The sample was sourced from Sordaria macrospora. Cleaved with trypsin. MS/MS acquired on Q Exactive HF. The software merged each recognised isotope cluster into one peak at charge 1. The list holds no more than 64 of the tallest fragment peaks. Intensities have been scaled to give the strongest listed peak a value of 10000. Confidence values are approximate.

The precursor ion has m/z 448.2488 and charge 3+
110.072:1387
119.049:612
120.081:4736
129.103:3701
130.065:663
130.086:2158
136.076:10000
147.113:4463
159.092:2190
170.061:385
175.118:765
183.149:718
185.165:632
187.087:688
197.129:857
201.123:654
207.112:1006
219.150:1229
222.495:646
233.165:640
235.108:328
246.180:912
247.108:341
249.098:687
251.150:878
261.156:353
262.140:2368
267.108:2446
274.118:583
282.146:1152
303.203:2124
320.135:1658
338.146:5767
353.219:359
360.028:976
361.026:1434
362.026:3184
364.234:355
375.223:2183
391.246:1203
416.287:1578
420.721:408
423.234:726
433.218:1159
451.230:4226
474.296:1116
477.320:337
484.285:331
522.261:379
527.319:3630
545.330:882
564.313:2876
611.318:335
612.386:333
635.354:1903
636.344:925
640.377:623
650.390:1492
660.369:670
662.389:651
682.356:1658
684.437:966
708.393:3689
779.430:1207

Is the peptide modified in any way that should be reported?
Yes: formylation on T8.

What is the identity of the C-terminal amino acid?
K, lysine.

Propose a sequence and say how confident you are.
- EHALLAYT(fo)LGVK - probable, 90%

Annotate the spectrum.
136.076 immonium Y, 338.146 b3+, 147.113 y1+, 451.230 b4+, 129.103 y1-H2O+, 708.393 y6+, 527.319 y5-H2O+, 564.313 b5+, 267.108 b2+, 130.086 y1-NH3+, 303.203 y3+, 635.354 b6+, 320.135 b3-H2O+, 416.287 y4+, 110.072 immonium H, 779.430 y7+, 433.218 b4-H2O+, 207.112 int(AY-CO), 246.180 y2+, 545.330 y5+, 423.234 a4+, 249.098 b2-H2O+, 235.108 int(AY)

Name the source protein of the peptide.
Elongation factor 1-alpha (TEF, Q09069), residues 136 to 147.

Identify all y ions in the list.
y1, y2, y3, y4, y5, y6 and y7.